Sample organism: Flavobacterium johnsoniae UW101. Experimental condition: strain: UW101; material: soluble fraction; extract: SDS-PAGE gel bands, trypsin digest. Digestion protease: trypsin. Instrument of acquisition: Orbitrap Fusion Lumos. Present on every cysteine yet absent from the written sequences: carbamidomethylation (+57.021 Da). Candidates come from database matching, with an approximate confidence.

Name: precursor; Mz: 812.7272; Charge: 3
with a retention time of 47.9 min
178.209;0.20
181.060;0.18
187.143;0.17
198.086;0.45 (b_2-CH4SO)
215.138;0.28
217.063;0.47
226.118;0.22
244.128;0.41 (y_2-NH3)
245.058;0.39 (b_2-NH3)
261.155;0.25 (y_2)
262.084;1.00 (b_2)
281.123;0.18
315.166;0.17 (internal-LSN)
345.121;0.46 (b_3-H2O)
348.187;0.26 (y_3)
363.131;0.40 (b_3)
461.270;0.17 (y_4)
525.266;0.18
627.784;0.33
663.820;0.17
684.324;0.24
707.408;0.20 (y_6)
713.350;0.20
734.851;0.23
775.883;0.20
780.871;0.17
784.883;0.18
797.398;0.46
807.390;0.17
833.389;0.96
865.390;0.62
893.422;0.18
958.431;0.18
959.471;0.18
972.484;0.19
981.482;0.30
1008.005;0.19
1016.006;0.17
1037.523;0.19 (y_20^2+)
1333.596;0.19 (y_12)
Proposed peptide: M[+15.9949]NTITAAITAVGGYVPDFVLSNK with a calcium ion in place of two protons (+37.947 Da) (unlocalised)
Probability correct: 0.40
Also possible: none
Neutral mass: 2435.160 Da